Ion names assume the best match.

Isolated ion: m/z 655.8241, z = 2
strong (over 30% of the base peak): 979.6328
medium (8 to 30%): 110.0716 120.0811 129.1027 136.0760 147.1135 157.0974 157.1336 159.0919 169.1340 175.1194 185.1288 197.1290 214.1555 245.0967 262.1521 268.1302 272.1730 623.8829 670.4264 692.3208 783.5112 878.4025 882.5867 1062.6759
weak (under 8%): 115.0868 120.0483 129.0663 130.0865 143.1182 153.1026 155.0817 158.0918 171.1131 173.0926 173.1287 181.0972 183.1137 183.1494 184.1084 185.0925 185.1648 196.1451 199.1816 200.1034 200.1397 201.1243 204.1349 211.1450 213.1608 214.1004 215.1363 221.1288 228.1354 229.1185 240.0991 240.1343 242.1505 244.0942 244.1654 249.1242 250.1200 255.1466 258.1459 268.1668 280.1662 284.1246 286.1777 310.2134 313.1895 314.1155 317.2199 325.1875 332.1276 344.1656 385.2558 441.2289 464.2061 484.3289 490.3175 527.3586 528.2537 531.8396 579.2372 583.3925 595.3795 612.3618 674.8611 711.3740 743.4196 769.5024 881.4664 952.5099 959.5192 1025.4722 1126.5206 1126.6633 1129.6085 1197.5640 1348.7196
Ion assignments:
| m/z | ion |
|---|---|
| 175.1194 | y1 +R |
| 262.1521 | y2 +S |
| 464.2061 | y4 +SD |
| 579.2372 | y5 +D |
| 692.3208 | y6 +I |
| 878.4025 | y7 +W |
| 1025.4722 | y8 +F |
| 1126.5206 | y9 +T |
| 1197.5640 | y10 +A |
| 185.1288 | b2 +IA |
| 286.1777 | b3 +T |
| 158.0918 | y1-NH3 |
| 268.1668 | b3-H2O |
| 157.1336 | a2 |
| 120.0811 | immonium F |
| 159.0919 | immonium W |
Sequence: IATFWIDSDSR
Match probability: 0.99
Intensity explained: 21%; Observed mass: 1309.634 Da; Order not fixed by the main ion series: S8-D9

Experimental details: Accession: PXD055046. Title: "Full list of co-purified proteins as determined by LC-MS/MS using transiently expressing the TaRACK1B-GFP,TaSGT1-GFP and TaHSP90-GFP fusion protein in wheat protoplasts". Sample: Triticum aestivum. The protein sample was treated with trypsin for digestion. Fragmentation used: HCD.